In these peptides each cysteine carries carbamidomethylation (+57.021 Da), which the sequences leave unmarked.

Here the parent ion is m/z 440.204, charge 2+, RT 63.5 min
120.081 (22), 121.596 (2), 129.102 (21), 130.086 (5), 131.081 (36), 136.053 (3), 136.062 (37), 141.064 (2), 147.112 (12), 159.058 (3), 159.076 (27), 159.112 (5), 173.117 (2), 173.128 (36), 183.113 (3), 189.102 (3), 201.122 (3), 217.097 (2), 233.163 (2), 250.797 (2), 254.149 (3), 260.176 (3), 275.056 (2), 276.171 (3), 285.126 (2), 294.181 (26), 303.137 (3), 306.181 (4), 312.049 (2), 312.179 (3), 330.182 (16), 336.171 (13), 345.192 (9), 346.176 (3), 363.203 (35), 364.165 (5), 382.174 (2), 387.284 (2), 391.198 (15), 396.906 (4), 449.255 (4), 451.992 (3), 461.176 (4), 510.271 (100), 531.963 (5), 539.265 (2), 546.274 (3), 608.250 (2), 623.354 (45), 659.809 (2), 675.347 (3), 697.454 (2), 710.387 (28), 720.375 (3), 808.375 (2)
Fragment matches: 147.112 y1, 294.181 y2, 461.176 y3, 608.250 y4, 808.375 y6, 159.076 b2, 129.102 y1-H2O, 130.086 y1-NH3, 276.171 y2-H2O, 363.203 y3-H3PO4, 510.271 y4-H3PO4, 623.354 y5-H3PO4, 312.179 y5-H3PO4²⁺, 710.387 y6-H3PO4, 141.064 b2-H2O, 254.149 b3-H2O, 131.081 a2, 173.128 internal-SL-CO, 183.113 internal-SL-H2O, 201.122 internal-SL, 120.081 immonium F
Top hit: ASLFS[+79.9663]FK
Certainty: 99%
Mods: phosphorylation on S5; Chemical formula: C39H59N8O13P; Calculated mass: 878.3939 Da; Share of listed intensity explained: 71%; Cleavages seen: 6 of 6; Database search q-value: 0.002; Protein match: Sodium channel protein type 2 subunit alpha (Scn2a, B1AWN6); Species: Mus musculus; Residues whose order the peaks leave open: none

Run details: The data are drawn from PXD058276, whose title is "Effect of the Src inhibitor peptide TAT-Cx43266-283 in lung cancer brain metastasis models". The sample was prepared from Mus musculus. Protein digestion was performed with trypsin. The mass spectrometer was Q Exactive.